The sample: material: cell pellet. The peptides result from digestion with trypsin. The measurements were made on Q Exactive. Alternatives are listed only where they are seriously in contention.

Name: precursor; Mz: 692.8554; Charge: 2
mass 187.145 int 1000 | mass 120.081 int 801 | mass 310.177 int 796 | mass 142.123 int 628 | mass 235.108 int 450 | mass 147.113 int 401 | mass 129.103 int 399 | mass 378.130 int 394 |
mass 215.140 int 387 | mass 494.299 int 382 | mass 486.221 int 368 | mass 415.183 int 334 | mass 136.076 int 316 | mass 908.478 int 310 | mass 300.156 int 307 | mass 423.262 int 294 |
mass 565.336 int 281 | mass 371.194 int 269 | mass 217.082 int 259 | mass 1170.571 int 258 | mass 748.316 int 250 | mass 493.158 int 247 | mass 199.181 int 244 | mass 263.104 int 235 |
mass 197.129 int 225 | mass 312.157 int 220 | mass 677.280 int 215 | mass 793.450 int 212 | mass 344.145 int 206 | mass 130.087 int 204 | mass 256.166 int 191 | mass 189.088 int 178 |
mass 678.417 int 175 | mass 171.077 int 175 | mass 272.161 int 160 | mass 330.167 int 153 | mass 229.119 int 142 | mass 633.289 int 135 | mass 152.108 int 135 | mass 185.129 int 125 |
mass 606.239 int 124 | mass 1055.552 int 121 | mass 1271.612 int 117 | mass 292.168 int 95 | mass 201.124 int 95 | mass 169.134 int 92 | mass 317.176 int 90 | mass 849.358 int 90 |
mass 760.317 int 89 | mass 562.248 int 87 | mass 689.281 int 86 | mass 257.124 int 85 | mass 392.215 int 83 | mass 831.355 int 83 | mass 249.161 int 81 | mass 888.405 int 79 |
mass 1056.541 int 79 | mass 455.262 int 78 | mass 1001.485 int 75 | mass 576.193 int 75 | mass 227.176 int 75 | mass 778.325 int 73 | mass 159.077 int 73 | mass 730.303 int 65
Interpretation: ITDFDDLAAIYK
Match confidence: high
Modifications: none; Precursor error: +2.9 ppm; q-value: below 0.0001; From protein: Cytoplasmic filament protein A (cfpA, Q9RR47); Neutral mass: 1383.696 Da
Fragment matches: Imm-F (120.081), y1-H2O (129.103), y1-NH3 (130.087), Imm-Y (136.076), y1 (147.113), int LA (185.129), a2 (187.145), int TD-CO (189.088), b2-H2O (197.129), int DL-CO (201.124), b2 (215.140), int TD (217.082), int DL (229.119), int DF-CO (235.108), int LAA (256.166), int DF (263.104), y2-H2O (292.168), int DLA (300.156), y2 (310.177), b3-H2O (312.157), b3 (330.167), int DDL (344.145), int DLAA (371.194), int DFD (378.130), int DDLA (415.183), y3 (423.262), int DFDD (493.158), y4 (494.299), y5 (565.336), y6 (678.417), b6-H2O (689.281), y7 (793.450), y8 (908.478), y9 (1055.552), y10 (1170.571), y11 (1271.612)